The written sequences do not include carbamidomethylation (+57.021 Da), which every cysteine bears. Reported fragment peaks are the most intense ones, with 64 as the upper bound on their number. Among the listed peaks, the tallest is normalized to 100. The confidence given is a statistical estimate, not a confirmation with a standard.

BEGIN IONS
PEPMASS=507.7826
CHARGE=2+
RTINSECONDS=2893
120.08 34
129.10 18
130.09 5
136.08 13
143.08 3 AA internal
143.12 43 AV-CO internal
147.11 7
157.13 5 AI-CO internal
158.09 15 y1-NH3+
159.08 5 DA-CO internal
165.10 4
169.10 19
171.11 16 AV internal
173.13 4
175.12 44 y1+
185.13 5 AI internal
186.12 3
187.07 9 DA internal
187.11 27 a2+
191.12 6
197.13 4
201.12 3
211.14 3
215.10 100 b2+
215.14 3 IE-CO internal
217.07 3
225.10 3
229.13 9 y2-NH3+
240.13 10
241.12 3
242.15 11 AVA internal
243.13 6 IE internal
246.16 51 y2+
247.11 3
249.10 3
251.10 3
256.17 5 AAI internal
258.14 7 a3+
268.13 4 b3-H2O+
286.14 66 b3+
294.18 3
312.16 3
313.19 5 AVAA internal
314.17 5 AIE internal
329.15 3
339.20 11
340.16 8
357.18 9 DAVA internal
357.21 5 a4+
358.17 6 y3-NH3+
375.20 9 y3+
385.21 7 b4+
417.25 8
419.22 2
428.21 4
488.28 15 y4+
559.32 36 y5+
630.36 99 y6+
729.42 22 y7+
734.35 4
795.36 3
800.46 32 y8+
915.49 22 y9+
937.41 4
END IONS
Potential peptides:
1) VDAVAAIEAR | high
Chemical formula: C43H75N13O15 | Error: +0.1 ppm | Matched intensity: 78% | Bonds covered: 9 of 9 | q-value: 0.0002 | From protein: Adenine phosphoribosyltransferase (apt, Q73M27) | Location: 64-73 | Observed mass: 1013.551 Da | Stretches of unproven order: none

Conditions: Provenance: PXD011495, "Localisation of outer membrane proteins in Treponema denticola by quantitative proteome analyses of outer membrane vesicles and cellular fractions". The origin of the sample is Treponema denticola ATCC 35405. Experimental condition: strain: ATCC 35405. The digesting enzyme was trypsin. The mass spectrometer was Q Exactive.